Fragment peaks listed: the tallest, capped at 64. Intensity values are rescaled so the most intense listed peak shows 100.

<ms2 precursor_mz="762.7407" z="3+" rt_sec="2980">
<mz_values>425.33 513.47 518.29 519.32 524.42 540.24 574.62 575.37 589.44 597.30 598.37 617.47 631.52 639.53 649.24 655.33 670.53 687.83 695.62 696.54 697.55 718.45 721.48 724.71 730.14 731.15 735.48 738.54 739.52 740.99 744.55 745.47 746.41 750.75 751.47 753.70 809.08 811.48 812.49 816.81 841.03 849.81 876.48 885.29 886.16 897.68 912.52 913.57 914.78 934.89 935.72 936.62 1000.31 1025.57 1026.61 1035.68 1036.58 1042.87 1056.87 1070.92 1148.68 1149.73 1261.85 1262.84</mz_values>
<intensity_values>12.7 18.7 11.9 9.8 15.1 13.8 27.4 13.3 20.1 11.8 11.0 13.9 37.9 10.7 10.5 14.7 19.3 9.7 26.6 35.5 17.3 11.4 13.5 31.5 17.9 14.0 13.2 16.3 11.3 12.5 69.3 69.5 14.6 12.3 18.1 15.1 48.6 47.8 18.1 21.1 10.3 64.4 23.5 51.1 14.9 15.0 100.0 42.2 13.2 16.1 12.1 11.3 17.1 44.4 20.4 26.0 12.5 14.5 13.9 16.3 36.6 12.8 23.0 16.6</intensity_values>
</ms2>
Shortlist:
1. DSSQ[Deamidated]VHPLAVLLLTDGDVHIR, probable, 85%
2. something else, outside chance, 15%
Mods: deamidation on Q4
Monoisotopic mass: 2285.2016 Da
Precursor error: -0.6 ppm
Source protein: ATP-dependent RNA helicase DHX30 (DHX30, Q7L2E3)
Taxon: Homo sapiens
Measured neutral mass: 2285.200 Da
Marked peaks: 425.33 -> y3, 513.47 -> y9²⁺, 518.29 -> b5 or b10²⁺, 524.42 -> y4, 631.52 -> b12²⁺, 639.53 -> y5, 655.33 -> b6, 696.54 -> y6, 697.55 -> y6+i, 724.71 -> y20³⁺, 738.54 -> b14²⁺, 811.48 -> y7, 812.49 -> y7+i, 816.81 -> y15²⁺, 885.29 -> y16²⁺, 912.52 -> y8, 913.57 -> y8+i, 934.89 -> y17²⁺, 1000.31 -> b19²⁺, 1025.57 -> y9, 1026.61 -> y9+i, 1035.68 -> b10, 1036.58 -> b10+i, 1042.87 -> y19²⁺, 1056.87 -> b20²⁺, 1148.68 -> b11, 1149.73 -> b11+i, 1261.85 -> b12, 1262.84 -> b12+i

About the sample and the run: The analysed material came from Homo sapiens. The sample: strain: HEK293T; material: cells; treatment: bait: MALAT1-targeting guide RNA; method: CARPID proximity labelling, LC-MS/MS. Protease: trypsin. Fragments were measured at unit resolution, so match them within 0.5 m/z.